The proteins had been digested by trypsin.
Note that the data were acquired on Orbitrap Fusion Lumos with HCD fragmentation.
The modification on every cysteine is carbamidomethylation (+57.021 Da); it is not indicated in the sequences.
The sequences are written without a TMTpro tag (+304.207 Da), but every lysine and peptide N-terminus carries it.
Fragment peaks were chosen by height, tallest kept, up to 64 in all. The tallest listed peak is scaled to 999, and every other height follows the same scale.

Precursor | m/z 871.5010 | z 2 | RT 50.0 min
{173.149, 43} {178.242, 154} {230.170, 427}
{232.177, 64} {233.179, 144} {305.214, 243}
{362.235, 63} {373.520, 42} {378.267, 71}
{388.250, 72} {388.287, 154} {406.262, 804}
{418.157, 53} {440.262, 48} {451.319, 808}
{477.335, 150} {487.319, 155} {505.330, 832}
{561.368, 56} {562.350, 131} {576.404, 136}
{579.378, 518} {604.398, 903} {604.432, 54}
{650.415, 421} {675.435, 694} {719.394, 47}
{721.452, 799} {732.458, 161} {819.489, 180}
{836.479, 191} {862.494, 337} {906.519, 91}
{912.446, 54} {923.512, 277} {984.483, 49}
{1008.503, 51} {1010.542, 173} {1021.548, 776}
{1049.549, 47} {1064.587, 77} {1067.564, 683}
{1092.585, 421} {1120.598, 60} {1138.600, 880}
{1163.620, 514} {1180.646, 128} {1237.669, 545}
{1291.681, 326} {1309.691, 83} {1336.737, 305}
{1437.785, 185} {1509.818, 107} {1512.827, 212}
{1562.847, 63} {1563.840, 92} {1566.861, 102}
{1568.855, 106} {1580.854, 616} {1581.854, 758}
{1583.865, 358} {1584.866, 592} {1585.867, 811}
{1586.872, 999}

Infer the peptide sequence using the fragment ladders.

Charge 2+ and m/z 871.5010 put the neutral mass of the precursor at 1740.987 Da.

Beginning at water plus a proton (19.018), read the y ions from the C-terminus:
y1 451.319: +432.301 = K(+304.21)
y2 579.378: +128.059 = Q
y3 650.415: +71.037 = A
y4 721.452: +71.037 = A
y5 836.479: +115.027 = D
y6 923.512: +87.033 = S
y7 1010.542: +87.030 = S
y8 1067.564: +57.022 = G
y9 1138.600: +71.036 = A
y10 1237.669: +99.069 = V
y11 1336.737: +99.068 = V
Final y -> MH+: 405.26 = T with the terminal +304.21

b series (read from the N-terminus; start 1.007, a proton):
b1 406.262: +405.255 = T with the terminal +304.21
b2 505.330: +99.068 = V
b3 604.398: +99.068 = V
b4 675.435: +71.037 = A
b5 732.458: +57.023 = G
b6 819.489: +87.031 = S
b7 906.519: +87.030 = S
b8 1021.548: +115.029 = D
b9 1092.585: +71.037 = A
b10 1163.620: +71.035 = A
b11 1291.681: +128.061 = Q
Last b ion to whole peptide (MH+, less water): 432.30 = K(+304.21)

TVVAGSSDAAQK, calculated mass 1740.987 Da, is the peptide that was matched.

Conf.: confident
Assignments:
305.214 cleaved tag
378.267 a1
406.262 b1
451.319 y1
477.335 a2
487.319 b2-H2O
505.330 b2
561.368 y2-H2O
562.350 y2-NH3
576.404 a3
579.378 y2
604.398 b3
650.415 y3
675.435 b4
721.452 y4
732.458 b5
819.489 b6
836.479 y5
862.494 p-H2O 2+
906.519 b7
923.512 y6
1010.542 y7
1021.548 b8
1049.549 y8-H2O
1064.587 a9
1067.564 y8
1092.585 b9
1120.598 y9-H2O
1138.600 y9
1163.620 b10
1237.669 y10
1291.681 b11
1336.737 y11